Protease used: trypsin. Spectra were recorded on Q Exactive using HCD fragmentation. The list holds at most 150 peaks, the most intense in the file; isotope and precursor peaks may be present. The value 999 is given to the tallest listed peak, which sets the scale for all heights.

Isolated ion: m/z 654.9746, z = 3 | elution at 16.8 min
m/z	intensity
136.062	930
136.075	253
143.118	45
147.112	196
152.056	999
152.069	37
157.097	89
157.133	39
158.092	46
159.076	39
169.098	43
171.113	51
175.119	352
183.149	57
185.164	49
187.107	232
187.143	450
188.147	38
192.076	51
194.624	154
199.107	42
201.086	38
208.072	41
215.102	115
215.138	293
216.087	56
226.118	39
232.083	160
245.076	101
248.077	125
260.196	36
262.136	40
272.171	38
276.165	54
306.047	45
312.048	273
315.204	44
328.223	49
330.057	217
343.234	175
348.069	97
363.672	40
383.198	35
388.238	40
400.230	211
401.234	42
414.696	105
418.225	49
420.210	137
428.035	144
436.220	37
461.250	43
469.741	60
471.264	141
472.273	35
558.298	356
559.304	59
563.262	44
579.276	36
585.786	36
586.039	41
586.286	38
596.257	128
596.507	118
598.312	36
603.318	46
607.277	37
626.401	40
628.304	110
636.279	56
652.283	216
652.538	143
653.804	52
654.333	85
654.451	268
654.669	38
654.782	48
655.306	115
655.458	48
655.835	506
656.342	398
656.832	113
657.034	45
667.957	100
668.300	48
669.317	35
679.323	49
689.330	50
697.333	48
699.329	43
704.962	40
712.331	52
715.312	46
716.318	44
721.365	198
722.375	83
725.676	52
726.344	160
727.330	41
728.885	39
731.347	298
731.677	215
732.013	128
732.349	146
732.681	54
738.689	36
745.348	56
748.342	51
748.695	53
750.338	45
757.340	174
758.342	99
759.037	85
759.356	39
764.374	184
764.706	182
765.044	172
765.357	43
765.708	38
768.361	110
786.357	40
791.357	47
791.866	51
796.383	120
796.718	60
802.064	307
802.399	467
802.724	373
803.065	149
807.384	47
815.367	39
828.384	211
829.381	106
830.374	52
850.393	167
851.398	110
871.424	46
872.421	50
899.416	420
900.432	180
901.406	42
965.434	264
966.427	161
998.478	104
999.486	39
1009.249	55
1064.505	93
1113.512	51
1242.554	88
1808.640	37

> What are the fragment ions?
| m/z | ion |
|---|---|
| 175.12 | y1 |
| 400.23 | y3 |
| 471.26 | y4 |
| 558.30 | y5 |
| 721.37 | y6 |
| 850.39 | y7 |
| 965.43 | y8 |
| 1064.51 | y9 |
| 668.30 | y12++ |
| 628.30 | b6 |
| 757.34 | b7 |
| 828.38 | b8 |
| 414.70 | b8++ |
| 899.42 | b9 |
| 998.48 | b10 |
| 1113.51 | b11 |
| 1242.55 | b12 |
| 158.09 | y1-NH3 |
| 383.20 | y3-NH3 |
| 157.13 | a2 |
| 871.42 | a9 |
| 136.08 | Imm-Y |
| 401.23 | y3 13C |
| 559.30 | y5 13C |
| 722.38 | y6 13C |
| 758.34 | b7 13C |
| 829.38 | b8 13C |
| 851.40 | y7 13C |
| 872.42 | a9 13C |
| 999.49 | b10 13C |

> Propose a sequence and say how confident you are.
AIRDGDEAAVDEYSAPQR [0.99]

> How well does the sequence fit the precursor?
That is an error of -3.0 ppm, since the calculated m/z is 654.9766.